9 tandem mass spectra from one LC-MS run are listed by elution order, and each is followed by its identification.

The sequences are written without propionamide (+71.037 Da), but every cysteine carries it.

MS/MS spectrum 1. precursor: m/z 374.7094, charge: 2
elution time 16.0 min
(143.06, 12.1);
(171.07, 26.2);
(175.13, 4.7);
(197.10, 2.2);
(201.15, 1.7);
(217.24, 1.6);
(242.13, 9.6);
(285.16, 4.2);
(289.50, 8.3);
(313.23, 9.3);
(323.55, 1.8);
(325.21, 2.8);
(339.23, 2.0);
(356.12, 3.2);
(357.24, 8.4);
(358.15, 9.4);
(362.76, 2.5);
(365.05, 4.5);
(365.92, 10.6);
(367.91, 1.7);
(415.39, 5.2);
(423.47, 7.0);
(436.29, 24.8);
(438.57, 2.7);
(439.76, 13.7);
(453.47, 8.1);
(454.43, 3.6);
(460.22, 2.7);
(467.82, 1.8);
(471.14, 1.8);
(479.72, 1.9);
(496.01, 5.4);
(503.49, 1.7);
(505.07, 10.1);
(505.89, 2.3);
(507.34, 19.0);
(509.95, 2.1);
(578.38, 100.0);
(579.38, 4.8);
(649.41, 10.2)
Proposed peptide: VAAAFNR
Conf.: high, 99%
Formula: C33H53N11O9
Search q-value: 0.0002
Identified fragments:
(143.06, 12.1) <a2>;
(171.07, 26.2) <b2>;
(175.13, 4.7) <y1>;
(197.10, 2.2) <unassigned>;
(201.15, 1.7) <unassigned>;
(217.24, 1.6) <unassigned>;
(242.13, 9.6) <b3>;
(285.16, 4.2) <unassigned>;
(289.50, 8.3) <unassigned>;
(313.23, 9.3) <b4>;
(323.55, 1.8) <unassigned>;
(325.21, 2.8) <y6++>;
(339.23, 2.0) <unassigned>;
(356.12, 3.2) <unassigned>;
(357.24, 8.4) <unassigned>;
(358.15, 9.4) <unassigned>;
(362.76, 2.5) <unassigned>;
(365.05, 4.5) <unassigned>;
(365.92, 10.6) <precursor-H2O++>;
(367.91, 1.7) <unassigned>;
(415.39, 5.2) <unassigned>;
(423.47, 7.0) <unassigned>;
(436.29, 24.8) <y3>;
(438.57, 2.7) <unassigned>;
(439.76, 13.7) <unassigned>;
(453.47, 8.1) <unassigned>;
(454.43, 3.6) <unassigned>;
(460.22, 2.7) <b5>;
(467.82, 1.8) <unassigned>;
(471.14, 1.8) <unassigned>;
(479.72, 1.9) <unassigned>;
(496.01, 5.4) <unassigned>;
(503.49, 1.7) <unassigned>;
(505.07, 10.1) <unassigned>;
(505.89, 2.3) <unassigned>;
(507.34, 19.0) <y4>;
(509.95, 2.1) <unassigned>;
(578.38, 100.0) <y5>;
(579.38, 4.8) <y5 iso1>;
(649.41, 10.2) <y6>

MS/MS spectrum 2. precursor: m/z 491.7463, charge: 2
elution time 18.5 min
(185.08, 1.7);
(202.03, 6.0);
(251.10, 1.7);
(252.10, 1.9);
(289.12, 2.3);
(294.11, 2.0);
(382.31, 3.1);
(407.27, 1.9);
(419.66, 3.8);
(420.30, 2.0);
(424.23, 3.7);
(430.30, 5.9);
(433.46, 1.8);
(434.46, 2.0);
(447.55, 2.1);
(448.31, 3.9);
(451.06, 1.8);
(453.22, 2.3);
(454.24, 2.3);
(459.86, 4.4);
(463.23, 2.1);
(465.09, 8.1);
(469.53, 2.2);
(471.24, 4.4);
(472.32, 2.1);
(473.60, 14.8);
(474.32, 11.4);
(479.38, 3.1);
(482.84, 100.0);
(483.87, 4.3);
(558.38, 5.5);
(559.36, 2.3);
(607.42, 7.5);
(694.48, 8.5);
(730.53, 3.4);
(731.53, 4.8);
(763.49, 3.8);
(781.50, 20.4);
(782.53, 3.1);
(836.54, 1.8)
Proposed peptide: SNSSLSLM[Oxidation]K
Conf.: high, 99%
Formula: C39H71N11O16S
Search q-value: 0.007
Identified fragments:
(185.08, 1.7) <b2-NH3>;
(202.03, 6.0) <b2>;
(251.10, 1.7) <unassigned>;
(252.10, 1.9) <unassigned>;
(289.12, 2.3) <b3>;
(294.11, 2.0) <y2>;
(382.31, 3.1) <unassigned>;
(407.27, 1.9) <y3>;
(419.66, 3.8) <unassigned>;
(420.30, 2.0) <unassigned>;
(424.23, 3.7) <unassigned>;
(430.30, 5.9) <unassigned>;
(433.46, 1.8) <unassigned>;
(434.46, 2.0) <unassigned>;
(447.55, 2.1) <unassigned>;
(448.31, 3.9) <y8++>;
(451.06, 1.8) <unassigned>;
(453.22, 2.3) <unassigned>;
(454.24, 2.3) <unassigned>;
(459.86, 4.4) <unassigned>;
(463.23, 2.1) <unassigned>;
(465.09, 8.1) <unassigned>;
(469.53, 2.2) <unassigned>;
(471.24, 4.4) <b5-H2O>;
(472.32, 2.1) <unassigned>;
(473.60, 14.8) <unassigned>;
(474.32, 11.4) <unassigned>;
(479.38, 3.1) <unassigned>;
(482.84, 100.0) <precursor-H2O++>;
(483.87, 4.3) <unassigned>;
(558.38, 5.5) <b6-H2O>;
(559.36, 2.3) <unassigned>;
(607.42, 7.5) <y5>;
(694.48, 8.5) <y6>;
(730.53, 3.4) <unassigned>;
(731.53, 4.8) <unassigned>;
(763.49, 3.8) <y7-H2O>;
(781.50, 20.4) <y7>;
(782.53, 3.1) <y7 iso1>;
(836.54, 1.8) <unassigned>

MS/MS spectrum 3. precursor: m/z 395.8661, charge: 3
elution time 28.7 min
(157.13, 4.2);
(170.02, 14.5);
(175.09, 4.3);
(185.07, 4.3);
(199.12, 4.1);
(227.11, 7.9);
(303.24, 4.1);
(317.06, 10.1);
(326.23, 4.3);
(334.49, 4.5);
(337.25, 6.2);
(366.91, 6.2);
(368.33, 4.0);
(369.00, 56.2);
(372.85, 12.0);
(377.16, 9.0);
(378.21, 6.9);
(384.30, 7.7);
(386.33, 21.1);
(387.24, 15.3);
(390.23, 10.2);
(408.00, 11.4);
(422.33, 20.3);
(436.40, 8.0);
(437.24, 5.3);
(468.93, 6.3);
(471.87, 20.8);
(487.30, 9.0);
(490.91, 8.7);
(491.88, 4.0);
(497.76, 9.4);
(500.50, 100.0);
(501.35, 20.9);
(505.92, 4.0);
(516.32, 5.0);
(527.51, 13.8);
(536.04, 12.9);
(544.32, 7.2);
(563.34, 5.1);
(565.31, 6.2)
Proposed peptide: WGVVAHVM[Oxidation]DR
Conf.: high, 99%
Formula: C52H80N16O14S
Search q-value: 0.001
Identified fragments:
(157.13, 4.2) <y1-H2O>;
(170.02, 14.5) <unassigned>;
(175.09, 4.3) <y1>;
(185.07, 4.3) <unassigned>;
(199.12, 4.1) <unassigned>;
(227.11, 7.9) <unassigned>;
(303.24, 4.1) <unassigned>;
(317.06, 10.1) <unassigned>;
(326.23, 4.3) <unassigned>;
(334.49, 4.5) <unassigned>;
(337.25, 6.2) <y5++>;
(366.91, 6.2) <unassigned>;
(368.33, 4.0) <unassigned>;
(369.00, 56.2) <unassigned>;
(372.85, 12.0) <y6++>;
(377.16, 9.0) <unassigned>;
(378.21, 6.9) <unassigned>;
(384.30, 7.7) <unassigned>;
(386.33, 21.1) <unassigned>;
(387.24, 15.3) <unassigned>;
(390.23, 10.2) <precursor-H2O+++>;
(408.00, 11.4) <unassigned>;
(422.33, 20.3) <y7++>;
(436.40, 8.0) <unassigned>;
(437.24, 5.3) <unassigned>;
(468.93, 6.3) <unassigned>;
(471.87, 20.8) <y8++>;
(487.30, 9.0) <unassigned>;
(490.91, 8.7) <unassigned>;
(491.88, 4.0) <unassigned>;
(497.76, 9.4) <unassigned>;
(500.50, 100.0) <y9++>;
(501.35, 20.9) <unassigned>;
(505.92, 4.0) <unassigned>;
(516.32, 5.0) <unassigned>;
(527.51, 13.8) <unassigned>;
(536.04, 12.9) <y4>;
(544.32, 7.2) <unassigned>;
(563.34, 5.1) <unassigned>;
(565.31, 6.2) <unassigned>

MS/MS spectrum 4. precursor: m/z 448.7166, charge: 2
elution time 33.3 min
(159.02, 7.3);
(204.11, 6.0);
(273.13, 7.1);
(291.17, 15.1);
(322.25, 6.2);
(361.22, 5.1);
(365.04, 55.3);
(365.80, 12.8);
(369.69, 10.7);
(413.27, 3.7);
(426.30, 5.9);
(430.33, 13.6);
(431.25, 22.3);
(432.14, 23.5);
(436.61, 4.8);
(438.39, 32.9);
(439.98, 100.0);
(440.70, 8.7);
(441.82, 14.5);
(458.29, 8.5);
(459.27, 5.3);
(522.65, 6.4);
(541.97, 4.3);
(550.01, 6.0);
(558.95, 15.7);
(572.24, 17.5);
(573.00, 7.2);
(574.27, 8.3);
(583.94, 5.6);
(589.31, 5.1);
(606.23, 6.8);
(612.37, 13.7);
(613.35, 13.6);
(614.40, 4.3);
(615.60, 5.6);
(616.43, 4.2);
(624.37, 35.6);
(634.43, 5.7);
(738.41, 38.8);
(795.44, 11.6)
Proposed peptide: TGNWFSGK
Conf.: high, 99%
Formula: C41H57N11O12
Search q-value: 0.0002
Identified fragments:
(159.02, 7.3) <unassigned>;
(204.11, 6.0) <y2>;
(273.13, 7.1) <b3>;
(291.17, 15.1) <y3>;
(322.25, 6.2) <unassigned>;
(361.22, 5.1) <unassigned>;
(365.04, 55.3) <unassigned>;
(365.80, 12.8) <unassigned>;
(369.69, 10.7) <y6++>;
(413.27, 3.7) <unassigned>;
(426.30, 5.9) <unassigned>;
(430.33, 13.6) <unassigned>;
(431.25, 22.3) <a4>;
(432.14, 23.5) <unassigned>;
(436.61, 4.8) <unassigned>;
(438.39, 32.9) <y4>;
(439.98, 100.0) <precursor-H2O++>;
(440.70, 8.7) <precursor-NH3++>;
(441.82, 14.5) <unassigned>;
(458.29, 8.5) <unassigned>;
(459.27, 5.3) <b4>;
(522.65, 6.4) <unassigned>;
(541.97, 4.3) <unassigned>;
(550.01, 6.0) <unassigned>;
(558.95, 15.7) <unassigned>;
(572.24, 17.5) <unassigned>;
(573.00, 7.2) <unassigned>;
(574.27, 8.3) <unassigned>;
(583.94, 5.6) <unassigned>;
(589.31, 5.1) <b5-NH3>;
(606.23, 6.8) <unassigned>;
(612.37, 13.7) <unassigned>;
(613.35, 13.6) <unassigned>;
(614.40, 4.3) <unassigned>;
(615.60, 5.6) <unassigned>;
(616.43, 4.2) <unassigned>;
(624.37, 35.6) <y5>;
(634.43, 5.7) <unassigned>;
(738.41, 38.8) <y6>;
(795.44, 11.6) <y7>

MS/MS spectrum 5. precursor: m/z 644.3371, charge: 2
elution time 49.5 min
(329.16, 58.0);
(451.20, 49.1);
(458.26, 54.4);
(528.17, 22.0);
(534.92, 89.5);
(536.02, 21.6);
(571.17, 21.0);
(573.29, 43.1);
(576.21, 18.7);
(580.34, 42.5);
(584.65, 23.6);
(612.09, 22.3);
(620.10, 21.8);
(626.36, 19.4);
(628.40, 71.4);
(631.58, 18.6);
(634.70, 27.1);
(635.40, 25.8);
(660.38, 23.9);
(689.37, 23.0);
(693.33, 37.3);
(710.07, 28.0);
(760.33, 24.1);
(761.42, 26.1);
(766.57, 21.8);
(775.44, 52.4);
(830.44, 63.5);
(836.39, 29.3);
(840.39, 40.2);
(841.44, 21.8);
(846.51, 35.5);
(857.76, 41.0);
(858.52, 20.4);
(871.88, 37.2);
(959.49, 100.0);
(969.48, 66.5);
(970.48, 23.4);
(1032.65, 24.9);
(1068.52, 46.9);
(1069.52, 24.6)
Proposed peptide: AAIGEAFGLEPGR
Conf.: high, 99%
Formula: C57H90N16O18
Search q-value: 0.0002
Identified fragments:
(329.16, 58.0) <y3>;
(451.20, 49.1) <unassigned>;
(458.26, 54.4) <y4>;
(528.17, 22.0) <unassigned>;
(534.92, 89.5) <unassigned>;
(536.02, 21.6) <unassigned>;
(571.17, 21.0) <unassigned>;
(573.29, 43.1) <y11++>;
(576.21, 18.7) <unassigned>;
(580.34, 42.5) <unassigned>;
(584.65, 23.6) <unassigned>;
(612.09, 22.3) <unassigned>;
(620.10, 21.8) <unassigned>;
(626.36, 19.4) <unassigned>;
(628.40, 71.4) <y6>;
(631.58, 18.6) <unassigned>;
(634.70, 27.1) <unassigned>;
(635.40, 25.8) <precursor-H2O++>;
(660.38, 23.9) <b7>;
(689.37, 23.0) <a8>;
(693.33, 37.3) <unassigned>;
(710.07, 28.0) <unassigned>;
(760.33, 24.1) <unassigned>;
(761.42, 26.1) <unassigned>;
(766.57, 21.8) <unassigned>;
(775.44, 52.4) <y7>;
(830.44, 63.5) <b9>;
(836.39, 29.3) <unassigned>;
(840.39, 40.2) <unassigned>;
(841.44, 21.8) <unassigned>;
(846.51, 35.5) <y8>;
(857.76, 41.0) <unassigned>;
(858.52, 20.4) <unassigned>;
(871.88, 37.2) <unassigned>;
(959.49, 100.0) <b10>;
(969.48, 66.5) <unassigned>;
(970.48, 23.4) <unassigned>;
(1032.65, 24.9) <y10>;
(1068.52, 46.9) <unassigned>;
(1069.52, 24.6) <unassigned>

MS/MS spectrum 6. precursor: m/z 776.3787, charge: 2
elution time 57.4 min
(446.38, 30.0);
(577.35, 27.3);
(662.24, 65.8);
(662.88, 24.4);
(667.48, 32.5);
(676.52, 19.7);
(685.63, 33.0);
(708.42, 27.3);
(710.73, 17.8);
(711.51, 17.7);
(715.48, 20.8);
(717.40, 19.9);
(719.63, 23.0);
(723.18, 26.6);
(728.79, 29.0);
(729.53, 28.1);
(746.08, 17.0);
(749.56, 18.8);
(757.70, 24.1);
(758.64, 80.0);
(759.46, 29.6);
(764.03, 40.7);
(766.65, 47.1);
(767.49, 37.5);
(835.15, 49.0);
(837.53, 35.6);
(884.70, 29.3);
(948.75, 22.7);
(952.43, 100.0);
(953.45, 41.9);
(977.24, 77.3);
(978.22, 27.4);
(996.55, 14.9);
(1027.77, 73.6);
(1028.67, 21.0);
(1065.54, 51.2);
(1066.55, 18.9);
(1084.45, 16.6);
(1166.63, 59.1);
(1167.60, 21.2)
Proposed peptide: LSGQTLDEMMTAVR
Conf.: high, 99%
Formula: C63H110N18O23S2
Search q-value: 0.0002
Identified fragments:
(446.38, 30.0) <y4>;
(577.35, 27.3) <y5>;
(662.24, 65.8) <unassigned>;
(662.88, 24.4) <unassigned>;
(667.48, 32.5) <unassigned>;
(676.52, 19.7) <y12++>;
(685.63, 33.0) <unassigned>;
(708.42, 27.3) <y6>;
(710.73, 17.8) <unassigned>;
(711.51, 17.7) <unassigned>;
(715.48, 20.8) <b7>;
(717.40, 19.9) <unassigned>;
(719.63, 23.0) <unassigned>;
(723.18, 26.6) <unassigned>;
(728.79, 29.0) <unassigned>;
(729.53, 28.1) <unassigned>;
(746.08, 17.0) <unassigned>;
(749.56, 18.8) <unassigned>;
(757.70, 24.1) <unassigned>;
(758.64, 80.0) <unassigned>;
(759.46, 29.6) <unassigned>;
(764.03, 40.7) <unassigned>;
(766.65, 47.1) <unassigned>;
(767.49, 37.5) <unassigned>;
(835.15, 49.0) <unassigned>;
(837.53, 35.6) <y7>;
(884.70, 29.3) <unassigned>;
(948.75, 22.7) <unassigned>;
(952.43, 100.0) <y8>;
(953.45, 41.9) <y8 iso1>;
(977.24, 77.3) <unassigned>;
(978.22, 27.4) <unassigned>;
(996.55, 14.9) <unassigned>;
(1027.77, 73.6) <unassigned>;
(1028.67, 21.0) <unassigned>;
(1065.54, 51.2) <y9>;
(1066.55, 18.9) <y9 iso1>;
(1084.45, 16.6) <unassigned>;
(1166.63, 59.1) <y10>;
(1167.60, 21.2) <y10 iso1>

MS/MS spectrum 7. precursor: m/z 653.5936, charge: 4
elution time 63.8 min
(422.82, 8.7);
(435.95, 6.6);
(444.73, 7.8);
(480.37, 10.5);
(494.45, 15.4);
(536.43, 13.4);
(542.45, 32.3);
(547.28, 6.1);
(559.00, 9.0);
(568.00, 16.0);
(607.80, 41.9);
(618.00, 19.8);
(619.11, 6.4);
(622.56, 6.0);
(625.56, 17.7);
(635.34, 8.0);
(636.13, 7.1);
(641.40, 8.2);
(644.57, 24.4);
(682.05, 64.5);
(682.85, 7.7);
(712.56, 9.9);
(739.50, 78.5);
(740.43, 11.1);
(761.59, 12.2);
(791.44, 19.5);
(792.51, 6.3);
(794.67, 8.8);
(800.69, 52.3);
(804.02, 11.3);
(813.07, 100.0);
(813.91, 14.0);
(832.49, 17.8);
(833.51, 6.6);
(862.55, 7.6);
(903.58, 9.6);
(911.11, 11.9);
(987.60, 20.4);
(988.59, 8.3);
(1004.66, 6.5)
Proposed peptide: VLGLHVATPVFDGASENEVKEMLR
Conf.: fairly high, 90%
Formula: C115H187N31O36S
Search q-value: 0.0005
Identified fragments:
(422.82, 8.7) <unassigned>;
(435.95, 6.6) <unassigned>;
(444.73, 7.8) <b9++>;
(480.37, 10.5) <unassigned>;
(494.45, 15.4) <b10++>;
(536.43, 13.4) <unassigned>;
(542.45, 32.3) <y14+++>;
(547.28, 6.1) <unassigned>;
(559.00, 9.0) <unassigned>;
(568.00, 16.0) <b11++>;
(607.80, 41.9) <y16+++>;
(618.00, 19.8) <y10++>;
(619.11, 6.4) <unassigned>;
(622.56, 6.0) <unassigned>;
(625.56, 17.7) <b12++>;
(635.34, 8.0) <unassigned>;
(636.13, 7.1) <unassigned>;
(641.40, 8.2) <y17+++>;
(644.57, 24.4) <unassigned>;
(682.05, 64.5) <y12++>;
(682.85, 7.7) <unassigned>;
(712.56, 9.9) <unassigned>;
(739.50, 78.5) <y13++>;
(740.43, 11.1) <unassigned>;
(761.59, 12.2) <unassigned>;
(791.44, 19.5) <b8>;
(792.51, 6.3) <b8 iso1>;
(794.67, 8.8) <unassigned>;
(800.69, 52.3) <y22+++>;
(804.02, 11.3) <y14-H2O++>;
(813.07, 100.0) <y14++>;
(813.91, 14.0) <unassigned>;
(832.49, 17.8) <unassigned>;
(833.51, 6.6) <unassigned>;
(862.55, 7.6) <y15++>;
(903.58, 9.6) <unassigned>;
(911.11, 11.9) <y16++>;
(987.60, 20.4) <b10>;
(988.59, 8.3) <b10 iso1>;
(1004.66, 6.5) <unassigned>

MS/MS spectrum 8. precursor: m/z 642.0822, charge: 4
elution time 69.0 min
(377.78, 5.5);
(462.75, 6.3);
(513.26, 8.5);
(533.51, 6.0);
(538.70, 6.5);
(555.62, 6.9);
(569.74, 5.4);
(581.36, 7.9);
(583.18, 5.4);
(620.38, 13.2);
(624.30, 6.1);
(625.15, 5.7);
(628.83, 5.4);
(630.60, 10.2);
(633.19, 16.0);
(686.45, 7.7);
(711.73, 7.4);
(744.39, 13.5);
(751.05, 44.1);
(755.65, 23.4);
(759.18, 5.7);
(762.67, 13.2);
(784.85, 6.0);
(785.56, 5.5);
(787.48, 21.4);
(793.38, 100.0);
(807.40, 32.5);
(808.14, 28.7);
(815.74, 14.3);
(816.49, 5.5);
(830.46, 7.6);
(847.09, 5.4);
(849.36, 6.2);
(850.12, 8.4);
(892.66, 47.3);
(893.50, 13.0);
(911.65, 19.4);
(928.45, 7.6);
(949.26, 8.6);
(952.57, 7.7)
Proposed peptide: STLMHVLGLLDRPDSGEYYLGTK
Conf.: high, 99%
Formula: C114H181N29O36S
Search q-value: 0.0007
Identified fragments:
(377.78, 5.5) <unassigned>;
(462.75, 6.3) <unassigned>;
(513.26, 8.5) <unassigned>;
(533.51, 6.0) <b10++>;
(538.70, 6.5) <unassigned>;
(555.62, 6.9) <unassigned>;
(569.74, 5.4) <unassigned>;
(581.36, 7.9) <y5>;
(583.18, 5.4) <unassigned>;
(620.38, 13.2) <unassigned>;
(624.30, 6.1) <unassigned>;
(625.15, 5.7) <unassigned>;
(628.83, 5.4) <unassigned>;
(630.60, 10.2) <unassigned>;
(633.19, 16.0) <y17+++>;
(686.45, 7.7) <unassigned>;
(711.73, 7.4) <unassigned>;
(744.39, 13.5) <y6>;
(751.05, 44.1) <y13++>;
(755.65, 23.4) <y20+++>;
(759.18, 5.7) <unassigned>;
(762.67, 13.2) <unassigned>;
(784.85, 6.0) <unassigned>;
(785.56, 5.5) <unassigned>;
(787.48, 21.4) <unassigned>;
(793.38, 100.0) <y21+++>;
(807.40, 32.5) <y14++ or b22+++>;
(808.14, 28.7) <unassigned>;
(815.74, 14.3) <unassigned>;
(816.49, 5.5) <unassigned>;
(830.46, 7.6) <unassigned>;
(847.09, 5.4) <b16++>;
(849.36, 6.2) <unassigned>;
(850.12, 8.4) <unassigned>;
(892.66, 47.3) <y16++>;
(893.50, 13.0) <unassigned>;
(911.65, 19.4) <b17++>;
(928.45, 7.6) <unassigned>;
(949.26, 8.6) <y17++>;
(952.57, 7.7) <b9>

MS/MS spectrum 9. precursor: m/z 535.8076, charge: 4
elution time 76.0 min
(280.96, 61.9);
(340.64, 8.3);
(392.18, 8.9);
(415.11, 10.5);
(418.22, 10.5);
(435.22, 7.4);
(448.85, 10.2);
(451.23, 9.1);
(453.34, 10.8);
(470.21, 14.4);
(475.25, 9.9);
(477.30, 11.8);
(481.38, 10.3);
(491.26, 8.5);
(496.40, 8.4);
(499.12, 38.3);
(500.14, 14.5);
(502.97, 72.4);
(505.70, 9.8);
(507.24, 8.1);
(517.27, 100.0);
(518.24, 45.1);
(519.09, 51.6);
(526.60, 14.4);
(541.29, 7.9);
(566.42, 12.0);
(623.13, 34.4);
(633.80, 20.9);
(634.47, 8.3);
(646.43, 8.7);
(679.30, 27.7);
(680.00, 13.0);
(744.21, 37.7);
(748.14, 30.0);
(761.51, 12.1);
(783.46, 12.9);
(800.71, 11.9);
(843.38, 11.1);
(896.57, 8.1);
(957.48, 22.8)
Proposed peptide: IGAEAVLELLKEIDLDALSK
Conf.: fairly high, 90%
Formula: C96H166N22O32
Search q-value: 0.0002
Identified fragments:
(280.96, 61.9) <unassigned>;
(340.64, 8.3) <unassigned>;
(392.18, 8.9) <unassigned>;
(415.11, 10.5) <unassigned>;
(418.22, 10.5) <y4>;
(435.22, 7.4) <unassigned>;
(448.85, 10.2) <unassigned>;
(451.23, 9.1) <unassigned>;
(453.34, 10.8) <unassigned>;
(470.21, 14.4) <unassigned>;
(475.25, 9.9) <unassigned>;
(477.30, 11.8) <unassigned>;
(481.38, 10.3) <unassigned>;
(491.26, 8.5) <unassigned>;
(496.40, 8.4) <b10-H2O++ or y13+++>;
(499.12, 38.3) <unassigned>;
(500.14, 14.5) <unassigned>;
(502.97, 72.4) <unassigned>;
(505.70, 9.8) <b10++>;
(507.24, 8.1) <unassigned>;
(517.27, 100.0) <unassigned>;
(518.24, 45.1) <unassigned>;
(519.09, 51.6) <unassigned>;
(526.60, 14.4) <unassigned>;
(541.29, 7.9) <b6>;
(566.42, 12.0) <y10++>;
(623.13, 34.4) <y11++>;
(633.80, 20.9) <b12++ or y17+++>;
(634.47, 8.3) <unassigned>;
(646.43, 8.7) <y6>;
(679.30, 27.7) <y12++>;
(680.00, 13.0) <unassigned>;
(744.21, 37.7) <y13++>;
(748.14, 30.0) <b14++>;
(761.51, 12.1) <y7>;
(783.46, 12.9) <b8>;
(800.71, 11.9) <y14++>;
(843.38, 11.1) <unassigned>;
(896.57, 8.1) <b9>;
(957.48, 22.8) <unassigned>

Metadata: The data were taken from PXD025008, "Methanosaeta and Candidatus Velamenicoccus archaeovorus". Experimental condition: run type: fraction series; organism: Methanosaeta and Candidatus Velamenicoccus archaeovorus (enrichment culture); material: cells; medium: methanogenic medium with limonene as carbon source; extract: 10 000 S pellet (10kS cells); fraction: gel slice 02. The proteins underwent trypsin digestion. The mass spectrometer used was LTQ Orbitrap Velos, with CID as the fragmentation method. Fragment masses are of low resolution, good to about 0.5 m/z.